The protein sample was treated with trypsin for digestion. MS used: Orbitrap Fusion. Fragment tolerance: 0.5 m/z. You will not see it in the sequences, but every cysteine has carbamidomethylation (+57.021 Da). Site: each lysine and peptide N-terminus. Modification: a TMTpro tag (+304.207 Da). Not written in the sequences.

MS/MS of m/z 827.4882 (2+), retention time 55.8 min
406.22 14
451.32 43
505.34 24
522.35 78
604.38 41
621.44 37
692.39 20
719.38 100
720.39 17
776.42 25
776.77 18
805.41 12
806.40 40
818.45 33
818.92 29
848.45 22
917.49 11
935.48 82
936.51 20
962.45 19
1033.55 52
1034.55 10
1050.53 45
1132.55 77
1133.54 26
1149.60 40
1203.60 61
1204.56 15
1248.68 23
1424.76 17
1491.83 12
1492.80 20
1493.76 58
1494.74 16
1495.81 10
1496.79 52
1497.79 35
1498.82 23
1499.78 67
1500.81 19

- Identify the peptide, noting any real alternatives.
  TVVDENAVAK (confident, 99%)

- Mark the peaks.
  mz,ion
719.38,b4
935.48,y6
522.35,y2
1132.55,b8
1203.60,b9
1033.55,b7
1050.53,y7
451.32,y1
604.38,b3
1149.60,y8
806.40,y5
621.44,y3
818.45,precursor-18^2
1133.54,b8+i
505.34,b2
1248.68,y9
848.45,b5
936.51,y6+i
692.39,y4
962.45,b6
720.39,b4+i
1204.56,b9+i
406.22,b1
917.49,y6-18
1034.55,b7+i

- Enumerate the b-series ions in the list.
  b1, b2, b3, b4, b5, b6, b7, b8 and b9.

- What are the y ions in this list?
  y1, y2, y3, y4, y5, y6, y7, y8 and y9.

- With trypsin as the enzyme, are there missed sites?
  None were missed.